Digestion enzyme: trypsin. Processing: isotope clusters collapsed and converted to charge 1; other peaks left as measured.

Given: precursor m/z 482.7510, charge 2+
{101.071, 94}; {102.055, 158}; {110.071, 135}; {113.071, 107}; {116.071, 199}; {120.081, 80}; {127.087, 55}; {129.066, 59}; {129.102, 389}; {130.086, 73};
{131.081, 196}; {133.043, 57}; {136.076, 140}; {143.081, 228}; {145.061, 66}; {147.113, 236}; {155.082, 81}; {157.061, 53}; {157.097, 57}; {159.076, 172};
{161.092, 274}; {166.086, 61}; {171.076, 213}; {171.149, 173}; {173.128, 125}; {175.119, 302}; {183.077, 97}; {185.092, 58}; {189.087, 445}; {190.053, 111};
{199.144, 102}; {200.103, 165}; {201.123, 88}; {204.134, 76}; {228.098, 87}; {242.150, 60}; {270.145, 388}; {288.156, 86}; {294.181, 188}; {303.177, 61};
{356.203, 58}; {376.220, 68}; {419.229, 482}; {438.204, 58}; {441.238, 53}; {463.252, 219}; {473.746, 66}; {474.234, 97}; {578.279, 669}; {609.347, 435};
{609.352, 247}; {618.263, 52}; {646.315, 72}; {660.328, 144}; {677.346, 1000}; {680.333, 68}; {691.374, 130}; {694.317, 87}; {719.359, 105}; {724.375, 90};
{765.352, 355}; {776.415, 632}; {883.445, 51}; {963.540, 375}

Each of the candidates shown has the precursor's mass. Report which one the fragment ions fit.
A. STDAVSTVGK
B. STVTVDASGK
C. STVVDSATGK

Chosen: C (STVVDSATGK). In terms of matched b and y ions, the counts are 4 for A, 6 for B and 9 for C.

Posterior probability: 0.99
Peaks accounted for: y1 (147.113); y2 (204.134); y4 (376.220); y5 (463.252); y6 (578.279); y7 (677.346); y8 (776.415); b2 (189.087); b3 (288.156); y1-H2O (129.102); y1-NH3 (130.086); b2-H2O (171.076); b3-H2O (270.145); a2 (161.092); prec-H2O^2 (473.746); prec-NH3^2 (474.234); internal SA-CO (131.081); internal SA (159.076); internal VV-CO (171.149); internal TV-CO (173.128); internal VV (199.144); internal TV (201.123)